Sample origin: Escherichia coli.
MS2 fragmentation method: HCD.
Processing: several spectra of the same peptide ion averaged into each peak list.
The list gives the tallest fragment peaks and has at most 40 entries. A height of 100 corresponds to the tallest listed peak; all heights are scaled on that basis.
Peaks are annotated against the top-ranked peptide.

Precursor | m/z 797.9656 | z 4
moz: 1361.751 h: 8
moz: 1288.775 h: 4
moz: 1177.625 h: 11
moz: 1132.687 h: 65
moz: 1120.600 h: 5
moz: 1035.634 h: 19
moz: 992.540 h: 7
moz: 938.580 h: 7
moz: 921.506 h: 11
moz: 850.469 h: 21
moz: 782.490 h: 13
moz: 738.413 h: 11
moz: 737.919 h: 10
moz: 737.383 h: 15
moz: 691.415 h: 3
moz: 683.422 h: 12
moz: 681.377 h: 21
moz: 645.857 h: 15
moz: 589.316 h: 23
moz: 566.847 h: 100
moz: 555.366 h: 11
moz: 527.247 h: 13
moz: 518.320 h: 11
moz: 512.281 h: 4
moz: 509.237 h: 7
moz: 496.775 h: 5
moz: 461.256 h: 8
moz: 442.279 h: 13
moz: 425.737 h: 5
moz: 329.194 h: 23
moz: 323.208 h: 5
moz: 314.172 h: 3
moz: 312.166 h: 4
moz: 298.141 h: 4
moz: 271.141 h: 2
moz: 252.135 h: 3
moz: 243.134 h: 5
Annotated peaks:
y3 +PGR	329.194
y4 +L	442.279
y5 +L	555.366
y6 +Q	683.422
y7 +V	782.490
y9 +GV	938.580
y10 +P	1035.634
y10^2	518.320
y11 +P	1132.687
y11^2	566.847
y13 +GV	1288.775
b3 +PAE	298.141
b5 +QT	527.247
b7 +PL	737.383
b8 +I	850.469
b9 +A	921.506
b10 +A	992.540
b11 +Q	1120.600
b12 +G	1177.625
b14 +IA	1361.751
y3-NH3	312.166
b5-H2O	509.237
internal LE	243.134
internal PPG	252.135
internal AAQ	271.141
internal LEA	314.172
Proposed peptide: PAEQTPLIAAQGIAILLEAGVPPGVVQLLPGR
Probability correct: 99%
Could also be: none found
Modifications: none
Theoretical neutral mass: 3187.8333 Da
Share of listed intensity explained: 78%
Bonds covered: 18 of 31